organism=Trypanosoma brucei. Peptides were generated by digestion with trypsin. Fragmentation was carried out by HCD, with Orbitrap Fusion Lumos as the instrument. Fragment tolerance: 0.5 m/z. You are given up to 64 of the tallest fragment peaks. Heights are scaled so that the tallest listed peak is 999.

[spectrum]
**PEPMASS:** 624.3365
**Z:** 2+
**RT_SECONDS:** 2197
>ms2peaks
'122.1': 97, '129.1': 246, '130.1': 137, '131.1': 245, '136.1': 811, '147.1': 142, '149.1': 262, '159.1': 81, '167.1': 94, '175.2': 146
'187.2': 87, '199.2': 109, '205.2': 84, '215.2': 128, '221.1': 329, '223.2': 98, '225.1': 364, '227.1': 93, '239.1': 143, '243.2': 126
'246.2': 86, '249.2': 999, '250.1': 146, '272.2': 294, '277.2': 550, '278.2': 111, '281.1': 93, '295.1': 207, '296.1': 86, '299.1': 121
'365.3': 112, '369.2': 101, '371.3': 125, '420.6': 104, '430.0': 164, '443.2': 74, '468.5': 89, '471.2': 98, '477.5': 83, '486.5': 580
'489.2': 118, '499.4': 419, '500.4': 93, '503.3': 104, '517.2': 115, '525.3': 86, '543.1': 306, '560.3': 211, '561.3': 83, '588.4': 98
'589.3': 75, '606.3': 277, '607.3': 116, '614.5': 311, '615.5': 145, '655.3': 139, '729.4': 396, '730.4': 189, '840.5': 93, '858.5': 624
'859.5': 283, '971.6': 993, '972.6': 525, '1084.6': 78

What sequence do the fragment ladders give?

Precursor: m/z 624.3365; charge: 2+; neutral mass: 1246.658 Da.

y ions, from the C-terminus, starting at water plus a proton (19.018):
y1 175.2: +156.2 = R
y2 272.2: +97.0 = P
y3 371.3: +99.1 = V
y4 499.4: +128.1 = K/Q
y5 614.5: +115.1 = D
y6 729.4: +114.9 = D
y7 858.5: +129.1 = E
y8 971.6: +113.1 = L/I
y9 1084.6: +113.0 = L/I
Going from the last y ion to the whole peptide (MH+): 163.1 = Y

The matching peptide is YLLEDDKVPR; 1246.656 Da is its calculated mass. The masses do not tell L from I or K from Q, so that choice is not read from the ladders.

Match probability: 99%
Identified fragments:
y_1 175.2
y_2 272.2
y_3 371.3
y_4 499.4
y_5 614.5
y_6 729.4
y_6²⁺ 365.3
y_7 858.5
y_7²⁺ 430.0
y_8 971.6
y_8²⁺ 486.5
y_9 1084.6
y_9²⁺ 543.1
b_2 277.2
y_7-H2O 840.5
a_2 249.2
a_5 606.3
y_4 iso1 500.4
y_6 iso1 730.4
y_8 iso1 972.6